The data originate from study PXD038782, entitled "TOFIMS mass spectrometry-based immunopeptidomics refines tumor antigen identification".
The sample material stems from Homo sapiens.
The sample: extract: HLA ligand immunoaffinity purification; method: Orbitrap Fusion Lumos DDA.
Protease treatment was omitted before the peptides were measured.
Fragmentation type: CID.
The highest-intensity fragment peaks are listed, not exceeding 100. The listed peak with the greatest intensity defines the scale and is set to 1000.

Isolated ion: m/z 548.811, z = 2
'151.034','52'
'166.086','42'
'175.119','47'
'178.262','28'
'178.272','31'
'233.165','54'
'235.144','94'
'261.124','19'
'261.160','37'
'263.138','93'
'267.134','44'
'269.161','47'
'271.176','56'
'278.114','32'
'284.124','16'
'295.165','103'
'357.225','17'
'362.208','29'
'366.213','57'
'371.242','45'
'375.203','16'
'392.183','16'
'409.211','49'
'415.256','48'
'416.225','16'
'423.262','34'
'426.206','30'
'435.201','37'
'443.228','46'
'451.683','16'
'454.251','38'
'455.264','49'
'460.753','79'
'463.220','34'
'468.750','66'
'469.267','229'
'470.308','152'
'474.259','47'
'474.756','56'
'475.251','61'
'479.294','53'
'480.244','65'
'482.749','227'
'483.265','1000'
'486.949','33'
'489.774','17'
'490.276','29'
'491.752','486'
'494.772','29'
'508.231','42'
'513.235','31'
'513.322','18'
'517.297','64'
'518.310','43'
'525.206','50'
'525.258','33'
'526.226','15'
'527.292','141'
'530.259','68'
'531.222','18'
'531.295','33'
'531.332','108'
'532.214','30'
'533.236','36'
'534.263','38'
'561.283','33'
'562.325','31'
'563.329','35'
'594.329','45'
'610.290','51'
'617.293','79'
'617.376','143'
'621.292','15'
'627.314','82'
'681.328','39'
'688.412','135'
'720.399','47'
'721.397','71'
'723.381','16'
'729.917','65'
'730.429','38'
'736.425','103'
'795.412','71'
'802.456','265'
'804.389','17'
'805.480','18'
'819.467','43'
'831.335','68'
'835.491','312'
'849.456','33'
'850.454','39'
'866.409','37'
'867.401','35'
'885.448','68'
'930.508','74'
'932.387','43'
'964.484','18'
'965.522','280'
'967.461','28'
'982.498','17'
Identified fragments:
ion	m/z
y2	295.165
y3	409.211
y4	480.244
y5	627.314
b3	357.225
b4	470.308
b5	617.376
b6	688.412
b7	802.456
b8	965.522
b8^2	483.265
y3-17	392.183
y4-17	463.220
y5-17	610.290
b8-18^2	474.259
Plausible peptides:
1. RSIIFANYI (99%)
Measured neutral mass: 1095.607 Da